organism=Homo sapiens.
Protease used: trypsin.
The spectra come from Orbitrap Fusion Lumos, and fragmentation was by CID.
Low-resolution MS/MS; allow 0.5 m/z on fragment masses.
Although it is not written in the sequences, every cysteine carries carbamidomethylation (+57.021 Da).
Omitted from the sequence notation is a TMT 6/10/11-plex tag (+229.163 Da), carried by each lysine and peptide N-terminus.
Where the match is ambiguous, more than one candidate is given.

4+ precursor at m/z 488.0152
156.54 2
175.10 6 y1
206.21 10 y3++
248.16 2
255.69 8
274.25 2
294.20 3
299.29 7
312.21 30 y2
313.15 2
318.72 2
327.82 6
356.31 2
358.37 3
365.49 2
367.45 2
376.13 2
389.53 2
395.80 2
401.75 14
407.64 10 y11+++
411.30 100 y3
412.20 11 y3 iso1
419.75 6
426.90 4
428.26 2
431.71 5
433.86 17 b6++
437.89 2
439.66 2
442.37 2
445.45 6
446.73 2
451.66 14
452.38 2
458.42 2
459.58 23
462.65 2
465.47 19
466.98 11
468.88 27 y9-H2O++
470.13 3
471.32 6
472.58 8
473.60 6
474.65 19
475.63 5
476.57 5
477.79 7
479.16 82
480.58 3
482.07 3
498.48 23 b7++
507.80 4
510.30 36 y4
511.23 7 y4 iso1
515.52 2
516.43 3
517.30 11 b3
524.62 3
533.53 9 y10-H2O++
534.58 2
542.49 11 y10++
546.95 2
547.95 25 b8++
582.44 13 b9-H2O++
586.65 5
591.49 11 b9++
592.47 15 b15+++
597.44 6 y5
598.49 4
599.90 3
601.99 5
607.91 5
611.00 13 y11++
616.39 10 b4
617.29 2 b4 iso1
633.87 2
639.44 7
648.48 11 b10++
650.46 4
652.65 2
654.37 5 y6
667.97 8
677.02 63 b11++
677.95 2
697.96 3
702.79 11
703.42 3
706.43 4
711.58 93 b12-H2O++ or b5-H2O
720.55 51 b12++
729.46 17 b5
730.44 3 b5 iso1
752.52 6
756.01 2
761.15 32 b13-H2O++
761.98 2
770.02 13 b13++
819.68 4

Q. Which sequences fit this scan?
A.
* TGEVLHEVSNGSVVHR (prob. 99%)

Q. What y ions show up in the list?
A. y1, y2, y3, y4, y5, y6, y10 and y11.

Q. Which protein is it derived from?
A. Zinc finger MYM-type protein 3 (ZMYM3, Q14202), residues 415 to 430.

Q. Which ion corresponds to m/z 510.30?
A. The identity of the m/z 510.30 peak is y4: the last 4 residues (VVHR), charge 1+.